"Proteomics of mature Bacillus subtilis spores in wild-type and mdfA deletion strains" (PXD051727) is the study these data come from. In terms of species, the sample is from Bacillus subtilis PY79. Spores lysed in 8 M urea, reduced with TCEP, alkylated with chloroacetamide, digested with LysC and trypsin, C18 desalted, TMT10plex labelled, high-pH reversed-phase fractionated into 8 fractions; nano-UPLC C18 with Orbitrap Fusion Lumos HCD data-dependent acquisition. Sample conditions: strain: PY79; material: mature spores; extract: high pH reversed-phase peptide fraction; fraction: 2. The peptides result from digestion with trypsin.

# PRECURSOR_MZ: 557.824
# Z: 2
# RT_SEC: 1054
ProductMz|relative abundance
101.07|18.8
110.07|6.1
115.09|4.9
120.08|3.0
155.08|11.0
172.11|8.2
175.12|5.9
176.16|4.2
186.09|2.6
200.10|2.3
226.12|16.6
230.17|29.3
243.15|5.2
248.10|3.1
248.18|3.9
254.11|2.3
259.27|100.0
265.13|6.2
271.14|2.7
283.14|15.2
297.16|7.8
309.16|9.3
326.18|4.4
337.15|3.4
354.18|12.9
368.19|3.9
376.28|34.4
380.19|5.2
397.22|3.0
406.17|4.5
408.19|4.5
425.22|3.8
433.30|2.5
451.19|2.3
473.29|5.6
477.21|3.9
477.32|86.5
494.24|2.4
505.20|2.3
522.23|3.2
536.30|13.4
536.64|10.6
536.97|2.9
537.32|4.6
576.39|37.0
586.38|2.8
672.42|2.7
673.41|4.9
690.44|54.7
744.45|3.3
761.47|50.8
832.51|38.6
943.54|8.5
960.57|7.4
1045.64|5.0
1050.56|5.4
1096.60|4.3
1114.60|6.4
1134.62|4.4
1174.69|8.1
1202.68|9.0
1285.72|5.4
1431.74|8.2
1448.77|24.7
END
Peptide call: GPQAANVTK[TMT6plex]
Confidence in the match: 0.99
Other possibilities: -
Modifications: a TMT 6/10/11-plex tag on K9; Calculated monoisotopic mass: 1113.6345 Da; Matched intensity: 63%; Source protein: Cold shock protein CspB (cspB, P32081); Taxon: Bacillus subtilis; Precursor neutral mass: 1113.633 Da; Order not fixed by the main ion series: G1-P2
Explained peaks: 376.28 [y1] | 477.32 [y2] | 576.39 [y3] | 690.44 [y4] | 761.47 [y5] | 832.51 [y6] | 960.57 [y7] | 155.08 [b2] | 283.14 [b3] | 354.18 [b4] | 425.22 [b5] | 672.42 [y4-H2O] | 673.41 [y4-NH3] | 744.45 [y5-NH3] | 943.54 [y7-NH3] | 265.13 [b3-H2O] | 337.15 [b4-NH3] | 408.19 [b5-NH3] | 522.23 [b6-NH3] | 326.18 [a4] | 397.22 [a5] | 172.11 [internal-QA-CO] | 186.09 [internal-AN] | 200.10 [internal-QA] | 226.12 [internal-PQ] | 271.14 [internal-QAA] | 297.16 [internal-PQA] | 368.19 [internal-PQAA] | 101.07 [imm(Q)] | 230.17 [tag ion]